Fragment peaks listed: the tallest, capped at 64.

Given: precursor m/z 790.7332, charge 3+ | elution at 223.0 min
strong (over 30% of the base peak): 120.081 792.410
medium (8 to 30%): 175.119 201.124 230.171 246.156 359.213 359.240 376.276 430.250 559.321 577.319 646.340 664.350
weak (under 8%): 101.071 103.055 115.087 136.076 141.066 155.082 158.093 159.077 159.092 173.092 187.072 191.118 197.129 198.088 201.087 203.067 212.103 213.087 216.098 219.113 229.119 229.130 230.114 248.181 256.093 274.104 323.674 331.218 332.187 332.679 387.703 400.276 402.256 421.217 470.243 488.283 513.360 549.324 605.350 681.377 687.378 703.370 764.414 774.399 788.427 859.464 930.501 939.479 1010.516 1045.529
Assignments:
- y1, 175.119
- y2, 246.156
- y3, 359.240
- y4, 488.283
- y5, 559.321
- y6, 687.378
- y7, 788.427
- y8, 859.464
- y9, 930.501
- y10, 1045.529
- b1, 359.213
- b2, 430.250
- b3, 577.319
- b4, 664.350
- b5, 792.410
- b6, 939.479
- b7, 1010.516
- y1-NH3, 158.093
- y2-NH3, 229.130
- b4-H2O, 646.340
- b5-H2O, 774.399
- a1, 331.218
- a2, 402.256
- a3, 549.324
- a5, 764.414
- internal-AS-H2O, 141.066
- internal-AT-H2O, 155.082
- internal-AS, 159.077
- internal-AT, 173.092
- internal-DA, 187.072
- internal-AF-CO, 191.118
- internal-SQ-H2O, 198.088
- internal-AE, 201.087
- internal-DL-CO, 201.124
- internal-SD, 203.067
- internal-TQ-H2O, 212.103
- internal-SQ, 216.098
- internal-AF, 219.113
- internal-DL, 229.119
- internal-TQ, 230.114
- internal-ASD-H2O, 256.093
- internal-ASD, 274.104
- immonium Q, 101.071
- immonium F, 120.081
- whole tag, 230.171
Ranked matches:
1) (tmt)-EAFSQFASDLDAATQAELAR, confident, 99%
Calculated mass: 2369.1702 Da; Mass error: +3.2 ppm; Explained intensity: 84%; Protein: ATP synthase subunit alpha, chloroplastic (atpA, Q4G397); Neutral mass: 2369.178 Da; Order taken from the database: S8-L10

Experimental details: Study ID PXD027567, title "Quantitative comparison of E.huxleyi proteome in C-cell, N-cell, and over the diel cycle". This sample is of Emiliania huxleyi origin. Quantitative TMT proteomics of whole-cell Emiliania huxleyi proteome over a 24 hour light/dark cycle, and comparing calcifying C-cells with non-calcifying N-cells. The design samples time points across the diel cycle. Digestion of the proteins employed trypsin. Spectra were acquired by HCD fragmentation; the instrument was Q Exactive HF.